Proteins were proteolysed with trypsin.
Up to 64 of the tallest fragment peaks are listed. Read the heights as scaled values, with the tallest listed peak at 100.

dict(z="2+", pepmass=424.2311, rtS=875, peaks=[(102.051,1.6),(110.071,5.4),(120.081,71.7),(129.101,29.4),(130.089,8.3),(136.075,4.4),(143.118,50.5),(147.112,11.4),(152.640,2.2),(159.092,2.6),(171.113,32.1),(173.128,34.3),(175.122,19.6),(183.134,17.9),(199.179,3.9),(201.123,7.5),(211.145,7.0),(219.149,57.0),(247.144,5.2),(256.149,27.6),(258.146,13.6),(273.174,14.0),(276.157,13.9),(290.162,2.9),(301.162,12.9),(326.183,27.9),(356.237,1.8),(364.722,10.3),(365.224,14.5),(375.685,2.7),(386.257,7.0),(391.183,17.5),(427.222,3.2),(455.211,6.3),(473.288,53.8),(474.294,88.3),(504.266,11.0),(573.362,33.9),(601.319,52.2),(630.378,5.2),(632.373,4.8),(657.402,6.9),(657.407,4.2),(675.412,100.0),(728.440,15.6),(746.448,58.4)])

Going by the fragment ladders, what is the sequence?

With a charge of 2+, the precursor at m/z 424.2311 amounts to 846.448 Da as a neutral molecule.

y series, C-terminal residue first, counted from water plus a proton (19.018):
y1 147.112: +128.094 = K
y2 276.157: +129.045 = E
y3 391.183: +115.026 = D
y4 504.266: +113.083 = L/I
y5 601.319: +97.053 = P
Gap between the last y ion and the whole peptide (MH+): 246.14 = a gap that may be F + V (this step gives no order)

Combined: (246.14 Da)PLDEK. These steps give only the mass of each gap. L = Leu or Ile.

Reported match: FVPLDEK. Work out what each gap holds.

The gap of 246.14 is FV, calculated 246.137.
Peptide mass: 846.449 Da (calculated).

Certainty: very strong, 99%
Peak assignments:
m/z 147.112: y1
m/z 276.157: y2
m/z 391.183: y3
m/z 504.266: y4
m/z 601.319: y5
m/z 301.162: y5++
m/z 247.144: b2
m/z 129.101: y1-H2O
m/z 258.146: y2-H2O
m/z 326.183: b3-H2O
m/z 219.149: a2
m/z 455.211: internal PLDE
m/z 120.081: imm(F)